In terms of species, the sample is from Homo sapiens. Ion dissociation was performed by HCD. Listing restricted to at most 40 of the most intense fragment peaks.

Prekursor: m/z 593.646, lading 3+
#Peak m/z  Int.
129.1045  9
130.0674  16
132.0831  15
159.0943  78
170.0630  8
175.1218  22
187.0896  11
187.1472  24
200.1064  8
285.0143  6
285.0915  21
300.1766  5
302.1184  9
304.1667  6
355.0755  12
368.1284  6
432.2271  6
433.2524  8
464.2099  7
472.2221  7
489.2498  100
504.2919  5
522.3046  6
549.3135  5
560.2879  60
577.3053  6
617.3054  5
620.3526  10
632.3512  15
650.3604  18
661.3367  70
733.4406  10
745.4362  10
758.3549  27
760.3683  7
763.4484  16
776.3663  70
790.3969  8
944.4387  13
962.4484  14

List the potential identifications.
1) KTILVDFWDTAGQER - 0.99

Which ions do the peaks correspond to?
Imm-W	159.0943
y1	175.1218
internal WD	302.1184
y2	304.1667
y3	432.2271
y4-NH3	472.2221
y4	489.2498
y5	560.2879
y6	661.3367
y7-H2O	758.3549
y7	776.3663
y8-H2O	944.4387
y8	962.4484

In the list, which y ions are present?
y1, y2, y3, y4, y5, y6, y7 and y8.